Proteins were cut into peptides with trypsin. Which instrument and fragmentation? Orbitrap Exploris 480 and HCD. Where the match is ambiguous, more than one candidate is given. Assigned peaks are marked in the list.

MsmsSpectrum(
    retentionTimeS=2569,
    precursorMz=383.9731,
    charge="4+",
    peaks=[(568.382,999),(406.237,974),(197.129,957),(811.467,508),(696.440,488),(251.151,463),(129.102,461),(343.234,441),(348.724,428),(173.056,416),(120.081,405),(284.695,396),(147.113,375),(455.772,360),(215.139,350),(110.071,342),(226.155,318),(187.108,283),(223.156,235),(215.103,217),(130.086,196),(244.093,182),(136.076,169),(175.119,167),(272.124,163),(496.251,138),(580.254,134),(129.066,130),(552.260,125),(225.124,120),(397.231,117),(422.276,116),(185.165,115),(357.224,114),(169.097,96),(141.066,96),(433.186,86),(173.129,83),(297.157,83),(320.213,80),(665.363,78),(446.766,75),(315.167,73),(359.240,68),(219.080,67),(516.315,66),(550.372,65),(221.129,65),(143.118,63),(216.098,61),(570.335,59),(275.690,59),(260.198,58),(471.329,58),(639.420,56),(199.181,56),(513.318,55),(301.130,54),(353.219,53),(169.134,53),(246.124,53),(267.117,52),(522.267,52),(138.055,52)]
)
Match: unknown
Neutral mass: 1531.863 Da
Several fragments fit a peptide of similar m/z: ELVDGAPKPVK/3 at m/z 384.89, with y1 147.113, y3 343.234, y4 471.329, y5 568.382, y6 639.420, y7 696.440, y8 811.467